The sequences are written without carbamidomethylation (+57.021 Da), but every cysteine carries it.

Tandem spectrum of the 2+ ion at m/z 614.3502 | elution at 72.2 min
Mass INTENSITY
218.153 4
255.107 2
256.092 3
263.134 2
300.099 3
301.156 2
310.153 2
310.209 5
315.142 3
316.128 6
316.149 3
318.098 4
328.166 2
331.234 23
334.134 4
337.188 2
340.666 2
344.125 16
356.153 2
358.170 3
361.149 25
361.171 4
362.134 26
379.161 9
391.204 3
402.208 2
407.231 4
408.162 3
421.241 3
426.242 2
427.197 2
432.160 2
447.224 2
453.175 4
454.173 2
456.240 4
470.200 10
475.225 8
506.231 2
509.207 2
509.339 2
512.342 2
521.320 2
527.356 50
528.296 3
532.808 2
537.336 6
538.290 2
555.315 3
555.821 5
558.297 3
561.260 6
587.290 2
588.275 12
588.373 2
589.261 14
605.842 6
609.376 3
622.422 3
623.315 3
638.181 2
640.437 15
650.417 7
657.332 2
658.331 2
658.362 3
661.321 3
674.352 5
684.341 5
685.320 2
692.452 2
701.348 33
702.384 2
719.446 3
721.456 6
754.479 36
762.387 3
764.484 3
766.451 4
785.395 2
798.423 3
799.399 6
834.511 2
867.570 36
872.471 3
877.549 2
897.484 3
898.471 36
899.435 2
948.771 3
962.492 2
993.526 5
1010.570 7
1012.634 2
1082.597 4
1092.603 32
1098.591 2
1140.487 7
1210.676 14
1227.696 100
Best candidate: MHRYIPVLAK (0.90)
Elemental formula: C57H94N16O12S; Calculated mass: 1226.6958 Da; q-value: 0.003; Cleavage: one end was not made by the enzyme; Order taken from the database: M1-Y4, A9-K10
Peak labels:
218.15	y2
331.23	y3
527.36	y5
588.28	b4
605.84	parent-NH3(2+)
640.44	y6
684.34	b5-NH3
701.35	b5
798.42	b6
897.48	b7
993.53	b8-NH3
1010.57	b8

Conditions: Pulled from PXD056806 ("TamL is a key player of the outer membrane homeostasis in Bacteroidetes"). Derived from Flavobacterium johnsoniae. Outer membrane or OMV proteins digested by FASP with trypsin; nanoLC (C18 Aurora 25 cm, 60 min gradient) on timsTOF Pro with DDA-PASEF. Experimental condition: medium: CYE medium. Proteins were cut into peptides with trypsin. Measured on timsTOF Pro.